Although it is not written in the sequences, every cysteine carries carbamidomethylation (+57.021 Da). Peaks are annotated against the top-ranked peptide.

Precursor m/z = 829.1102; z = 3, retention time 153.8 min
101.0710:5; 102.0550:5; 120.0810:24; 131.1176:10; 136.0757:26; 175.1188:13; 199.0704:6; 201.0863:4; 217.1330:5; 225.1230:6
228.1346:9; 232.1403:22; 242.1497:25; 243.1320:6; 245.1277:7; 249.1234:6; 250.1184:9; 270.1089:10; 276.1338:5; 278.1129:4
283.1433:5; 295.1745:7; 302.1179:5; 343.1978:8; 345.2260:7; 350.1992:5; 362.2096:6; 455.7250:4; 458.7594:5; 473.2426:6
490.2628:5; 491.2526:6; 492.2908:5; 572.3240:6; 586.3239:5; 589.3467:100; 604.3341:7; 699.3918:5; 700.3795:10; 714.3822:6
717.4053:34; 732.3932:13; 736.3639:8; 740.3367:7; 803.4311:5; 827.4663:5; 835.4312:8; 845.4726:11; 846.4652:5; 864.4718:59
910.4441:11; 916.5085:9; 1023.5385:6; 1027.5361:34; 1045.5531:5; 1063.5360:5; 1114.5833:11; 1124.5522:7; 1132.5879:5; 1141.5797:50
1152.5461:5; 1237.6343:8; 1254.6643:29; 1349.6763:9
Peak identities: {"imm. Q": 101.0710, "imm. E": 102.0550, "imm. F": 120.0810, "imm. Y": 136.0757, "y1": 175.1188, "int. AE": 201.0863, "int. PF-CO": 217.1330, "b2-NH3": 225.1230, "int. LN": 228.1346, "y2": 232.1403, "b2": 242.1497, "int. LE": 243.1320, "int. PF": 245.1277, "int. TF": 249.1234, "int. NY-CO": 250.1184, "int. FQ": 276.1338, "int. NY": 278.1129, "y5^2": 295.1745, "b3": 343.1978, "y3": 345.2260, "int. TFL": 362.2096, "b4-NH3": 473.2426, "b4": 490.2628, "int. TFLE": 491.2526, "y4": 492.2908, "y5-NH3": 572.3240, "b5-NH3": 586.3239, "y5": 589.3467, "y6-NH3": 700.3795, "b6-H2O": 714.3822, "y6": 717.4053, "b6": 732.3932, "b7-H2O": 827.4663, "b7": 845.4726, "y7": 864.4718, "b8": 916.5085, "y8": 1027.5361, "b9": 1045.5531, "b10-H2O": 1114.5833, "y9-NH3": 1124.5522, "b10": 1132.5879, "y9": 1141.5797, "y10-NH3": 1237.6343, "y10": 1254.6643}
Interpretation: LQTFLELAESVLNYFQPFLGR
Probability: 99%
PTMs: none
Calculated monoisotopic mass: 2484.3053 Da
Mass error: +1.4 ppm
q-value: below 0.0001
Species: Mus musculus
Measured neutral mass: 2484.309 Da

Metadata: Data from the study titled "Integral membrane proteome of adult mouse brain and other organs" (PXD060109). Derived from Mus musculus. The sample: genotype: wild type; material: heart; extract: integral membrane fraction (carbonate-extracted); time: adult. Protease used: trypsin.